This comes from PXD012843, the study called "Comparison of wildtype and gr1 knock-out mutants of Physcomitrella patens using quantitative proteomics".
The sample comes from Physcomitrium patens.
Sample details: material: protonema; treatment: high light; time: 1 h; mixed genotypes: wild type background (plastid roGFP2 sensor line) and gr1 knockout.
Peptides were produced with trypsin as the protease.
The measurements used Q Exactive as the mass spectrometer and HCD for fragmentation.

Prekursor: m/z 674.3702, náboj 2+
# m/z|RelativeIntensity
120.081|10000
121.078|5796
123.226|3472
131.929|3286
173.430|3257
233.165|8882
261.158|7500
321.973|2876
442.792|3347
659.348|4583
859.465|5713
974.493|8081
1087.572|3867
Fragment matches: 659.348 -> y5, 859.465 -> y7 +SL, 974.493 -> y8 +D, 1087.572 -> y9 +I, 261.158 -> b2 +LF, 233.165 -> a2, 120.081 -> imm(F)
Sequences that fit:
  LFIDSLLEQNR (prob. 90%)
Theoretical neutral mass: 1346.7194 Da
Residues whose order the peaks leave open: L1-F2, S5-L6, L7-R11